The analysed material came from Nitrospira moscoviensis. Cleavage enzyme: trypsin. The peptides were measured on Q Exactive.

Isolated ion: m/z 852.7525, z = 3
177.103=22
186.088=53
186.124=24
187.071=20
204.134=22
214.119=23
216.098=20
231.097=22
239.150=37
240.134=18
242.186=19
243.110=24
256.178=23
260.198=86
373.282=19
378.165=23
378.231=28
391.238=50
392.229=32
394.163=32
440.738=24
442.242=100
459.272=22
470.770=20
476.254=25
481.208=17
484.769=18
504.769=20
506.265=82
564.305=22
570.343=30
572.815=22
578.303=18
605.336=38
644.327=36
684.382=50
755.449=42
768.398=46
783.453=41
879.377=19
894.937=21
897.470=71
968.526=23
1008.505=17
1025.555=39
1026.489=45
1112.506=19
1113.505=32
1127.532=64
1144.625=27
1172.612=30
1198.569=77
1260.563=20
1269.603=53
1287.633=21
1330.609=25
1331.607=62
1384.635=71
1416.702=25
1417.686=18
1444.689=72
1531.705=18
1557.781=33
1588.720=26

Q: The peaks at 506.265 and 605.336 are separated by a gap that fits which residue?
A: With a residue mass of 99.068, valine (V) matches the gap of 99.071.

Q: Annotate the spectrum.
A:
| m/z | ion |
|---|---|
| 260.198 | y2 |
| 391.238 | y3 |
| 506.265 | y4 |
| 605.336 | y5 |
| 768.398 | y6 |
| 1026.489 | y8 |
| 1127.532 | y9 |
| 1198.569 | y10 |
| 1269.603 | y11 |
| 1384.635 | y12 |
| 1531.705 | y13 |
| 1588.720 | y14 |
| 256.178 | b2 |
| 442.242 | b4 |
| 570.343 | b5 |
| 684.382 | b6 |
| 783.453 | b7 |
| 392.229 | b7++ |
| 968.526 | b9 |
| 484.769 | b9++ |
| 1025.555 | b10 |
| 1172.612 | b11 |
| 1287.633 | b12 |
| 644.327 | b12++ |
| 894.937 | b17++ |
| 242.186 | y2-H2O |
| 239.150 | b2-NH3 |
| 440.738 | b8-NH3++ |
| 476.254 | b9-NH3++ |
| 504.769 | b10-NH3++ |
| 578.303 | b11-NH3++ |
| 755.449 | a7 |
| 1144.625 | a11 |
| 186.088 | internal NA |
| 186.124 | internal NV-CO |
| 187.071 | internal AD |
| 214.119 | internal NV |
| 231.097 | internal TE |
| 243.110 | internal NAG |
| 378.165 | internal YVD |

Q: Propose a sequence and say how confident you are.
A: VRADKNVNAGFN(deam)AATEEYVDMIK (prob. 0.99)

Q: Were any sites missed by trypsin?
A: Missed after R2 and K5; count 2.

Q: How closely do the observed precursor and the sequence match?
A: The expected m/z is 852.7515, making the error +1.2 ppm.

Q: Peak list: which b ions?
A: b2, b4, b5, b6, b7, b9, b10, b11, b12 and b17.